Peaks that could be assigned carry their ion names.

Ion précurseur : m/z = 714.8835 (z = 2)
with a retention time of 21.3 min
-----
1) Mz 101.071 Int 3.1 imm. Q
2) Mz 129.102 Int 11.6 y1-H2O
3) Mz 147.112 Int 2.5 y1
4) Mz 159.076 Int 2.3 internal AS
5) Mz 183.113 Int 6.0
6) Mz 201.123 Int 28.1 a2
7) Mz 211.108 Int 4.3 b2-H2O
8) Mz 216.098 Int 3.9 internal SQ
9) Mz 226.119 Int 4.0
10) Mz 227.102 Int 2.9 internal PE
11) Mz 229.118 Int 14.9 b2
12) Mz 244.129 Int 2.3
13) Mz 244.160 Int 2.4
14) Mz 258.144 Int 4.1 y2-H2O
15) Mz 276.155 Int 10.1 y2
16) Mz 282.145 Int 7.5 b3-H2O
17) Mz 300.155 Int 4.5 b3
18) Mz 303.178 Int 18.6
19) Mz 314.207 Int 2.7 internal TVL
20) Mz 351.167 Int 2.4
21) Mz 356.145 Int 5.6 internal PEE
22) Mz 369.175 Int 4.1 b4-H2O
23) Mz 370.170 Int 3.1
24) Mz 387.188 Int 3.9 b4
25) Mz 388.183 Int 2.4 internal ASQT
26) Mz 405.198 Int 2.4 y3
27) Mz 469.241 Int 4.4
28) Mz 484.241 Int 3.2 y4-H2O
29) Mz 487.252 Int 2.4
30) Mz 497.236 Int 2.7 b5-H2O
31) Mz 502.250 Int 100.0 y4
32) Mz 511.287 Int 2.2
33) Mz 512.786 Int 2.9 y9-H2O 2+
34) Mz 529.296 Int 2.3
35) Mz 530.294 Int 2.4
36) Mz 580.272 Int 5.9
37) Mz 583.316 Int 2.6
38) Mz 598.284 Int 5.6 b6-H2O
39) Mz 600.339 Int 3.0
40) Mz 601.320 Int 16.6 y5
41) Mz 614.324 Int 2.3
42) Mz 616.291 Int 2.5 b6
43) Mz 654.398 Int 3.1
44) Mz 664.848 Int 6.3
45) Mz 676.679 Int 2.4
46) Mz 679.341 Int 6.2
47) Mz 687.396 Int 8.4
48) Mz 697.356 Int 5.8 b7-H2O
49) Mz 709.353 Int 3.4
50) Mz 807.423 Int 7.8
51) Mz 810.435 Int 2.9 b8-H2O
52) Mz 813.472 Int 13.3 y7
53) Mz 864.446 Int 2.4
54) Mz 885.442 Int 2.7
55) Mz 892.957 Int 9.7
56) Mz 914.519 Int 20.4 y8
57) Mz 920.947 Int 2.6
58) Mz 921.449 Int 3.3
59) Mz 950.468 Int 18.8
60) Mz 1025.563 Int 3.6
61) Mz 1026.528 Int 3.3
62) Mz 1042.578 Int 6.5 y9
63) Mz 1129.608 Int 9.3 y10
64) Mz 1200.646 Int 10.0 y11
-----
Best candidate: EVASQTVLVPEEK, 99%
Modifications: none
Chemical formula: C62H105N15O23
Calculated monoisotopic mass: 1427.7508 Da
Precursor mass error: +1.2 ppm
Explained intensity: 68%
Bonds covered: 10 of 12
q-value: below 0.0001
Residues whose order the peaks leave open: E1-V2, V7-L8

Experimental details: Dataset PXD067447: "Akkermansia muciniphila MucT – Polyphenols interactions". Species of origin: Akkermansia muciniphila ATCC BAA-835. Sample details: strain: MucT (ATCC BAA-835); material: cells; medium: basal medium; treatment: vehicle control; time: 12 h. Protease for the digest: trypsin. The instrument in this experiment was Orbitrap Exploris 480; ions were fragmented by HCD.